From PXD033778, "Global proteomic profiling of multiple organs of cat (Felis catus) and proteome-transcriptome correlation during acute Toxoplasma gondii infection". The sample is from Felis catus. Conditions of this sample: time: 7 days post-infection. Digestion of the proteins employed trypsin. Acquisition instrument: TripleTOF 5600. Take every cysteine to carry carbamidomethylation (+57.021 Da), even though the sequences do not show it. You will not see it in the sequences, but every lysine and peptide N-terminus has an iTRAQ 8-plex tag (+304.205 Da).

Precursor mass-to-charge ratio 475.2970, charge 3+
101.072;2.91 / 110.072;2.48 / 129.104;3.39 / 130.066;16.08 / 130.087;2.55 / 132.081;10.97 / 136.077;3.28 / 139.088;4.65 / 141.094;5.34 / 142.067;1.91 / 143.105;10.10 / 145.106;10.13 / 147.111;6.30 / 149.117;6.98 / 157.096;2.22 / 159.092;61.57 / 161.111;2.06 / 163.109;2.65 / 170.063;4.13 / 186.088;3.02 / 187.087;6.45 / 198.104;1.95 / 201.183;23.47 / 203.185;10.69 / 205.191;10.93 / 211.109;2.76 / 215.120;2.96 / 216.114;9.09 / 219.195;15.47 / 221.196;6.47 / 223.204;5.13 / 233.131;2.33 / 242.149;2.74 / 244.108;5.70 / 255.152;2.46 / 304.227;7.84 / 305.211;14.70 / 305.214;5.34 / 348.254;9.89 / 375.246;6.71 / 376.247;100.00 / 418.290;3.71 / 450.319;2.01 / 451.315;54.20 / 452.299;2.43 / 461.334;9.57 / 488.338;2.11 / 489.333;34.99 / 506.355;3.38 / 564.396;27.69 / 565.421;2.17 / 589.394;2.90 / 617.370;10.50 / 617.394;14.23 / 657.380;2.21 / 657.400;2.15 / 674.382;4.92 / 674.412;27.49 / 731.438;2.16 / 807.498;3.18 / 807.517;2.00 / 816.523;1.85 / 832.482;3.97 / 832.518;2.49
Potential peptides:
#1 AIQGWLK (confidence 0.99)
Modified residues: only the fixed ones
Calculated monoisotopic mass: 1422.8808 Da
Precursor mass error: -8.2 ppm
Matched intensity: 60%
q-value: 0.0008
Protein: Triokinase/FMN cyclase (TKFC, A0ABI8AB51)
Protein positions: 414-420
Species: Felis catus
Neutral mass: 1422.869 Da
Stretches of unproven order: none
Labelled peaks:
101.072;2.91 (none) / 110.072;2.48 (none) / 129.104;3.39 (none) / 130.066;16.08 (none) / 130.087;2.55 (none) / 132.081;10.97 (none) / 136.077;3.28 (none) / 139.088;4.65 (none) / 141.094;5.34 (none) / 142.067;1.91 (none) / 143.105;10.10 (none) / 145.106;10.13 (none) / 147.111;6.30 (none) / 149.117;6.98 (none) / 157.096;2.22 (none) / 159.092;61.57 (immonium W) / 161.111;2.06 (none) / 163.109;2.65 (none) / 170.063;4.13 (none) / 186.088;3.02 (internal QG) / 187.087;6.45 (none) / 198.104;1.95 (none) / 201.183;23.47 (none) / 203.185;10.69 (none) / 205.191;10.93 (none) / 211.109;2.76 (none) / 215.120;2.96 (none) / 216.114;9.09 (internal GW-CO) / 219.195;15.47 (none) / 221.196;6.47 (none) / 223.204;5.13 (none) / 233.131;2.33 (none) / 242.149;2.74 (internal IQ) / 244.108;5.70 (internal GW) / 255.152;2.46 (none) / 304.227;7.84 (none) / 305.211;14.70 (whole tag) / 305.214;5.34 (none) / 348.254;9.89 (a1) / 375.246;6.71 (none) / 376.247;100.00 (b1) / 418.290;3.71 (none) / 450.319;2.01 (none) / 451.315;54.20 (y1) / 452.299;2.43 (none) / 461.334;9.57 (a2) / 488.338;2.11 (none) / 489.333;34.99 (b2) / 506.355;3.38 (none) / 564.396;27.69 (y2) / 565.421;2.17 (none) / 589.394;2.90 (a3) / 617.370;10.50 (none) / 617.394;14.23 (b3) / 657.380;2.21 (b4-NH3) / 657.400;2.15 (none) / 674.382;4.92 (none) / 674.412;27.49 (b4) / 731.438;2.16 (none) / 807.498;3.18 (y4) / 807.517;2.00 (none) / 816.523;1.85 (none) / 832.482;3.97 (none) / 832.518;2.49 (none)